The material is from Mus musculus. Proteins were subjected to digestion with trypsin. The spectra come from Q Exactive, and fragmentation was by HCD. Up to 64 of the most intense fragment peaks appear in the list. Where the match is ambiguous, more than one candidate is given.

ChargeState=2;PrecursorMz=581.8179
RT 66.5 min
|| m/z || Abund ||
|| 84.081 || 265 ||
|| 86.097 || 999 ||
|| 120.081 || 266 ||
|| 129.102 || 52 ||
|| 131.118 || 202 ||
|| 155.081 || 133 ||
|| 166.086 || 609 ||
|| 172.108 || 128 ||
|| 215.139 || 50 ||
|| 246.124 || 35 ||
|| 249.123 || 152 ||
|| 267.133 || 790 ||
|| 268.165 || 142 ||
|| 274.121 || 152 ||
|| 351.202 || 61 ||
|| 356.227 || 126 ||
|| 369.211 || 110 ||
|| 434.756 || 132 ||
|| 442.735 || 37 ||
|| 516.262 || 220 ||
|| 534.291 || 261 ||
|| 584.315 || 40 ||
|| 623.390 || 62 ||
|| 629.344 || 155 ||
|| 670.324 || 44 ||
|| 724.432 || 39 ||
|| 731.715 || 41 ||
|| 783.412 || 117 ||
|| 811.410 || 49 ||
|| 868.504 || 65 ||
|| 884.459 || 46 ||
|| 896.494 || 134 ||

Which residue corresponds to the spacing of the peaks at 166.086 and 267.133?
The residue mass of threonine (T) is 101.048, which matches the gap of 101.047.

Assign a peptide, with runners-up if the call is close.
IC[+57.0215]K[+114.0429]LPGITF (high, 99%)

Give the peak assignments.
86.097 → immonium L/I
267.133 → y2
166.086 → y1
120.081 → immonium F
534.291 → y5
516.262 → b3
629.344 → b4
249.123 → y2-H2O
274.121 → b2
268.165 → int(LPG)
896.494 → b7
155.081 → int(PG)
356.227 → int(K[+114.0429]L)
783.412 → b6
369.211 → int(PGIT)
868.504 → a7
215.139 → int(IT)
246.124 → a2

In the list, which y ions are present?
y1, y2 and y5.

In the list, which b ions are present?
b2, b3, b4, b6 and b7.

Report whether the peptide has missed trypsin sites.
No.

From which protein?
C-type lectin domain family 4 member D (Clec4d, Q9Z2H6), residues 205 to 213.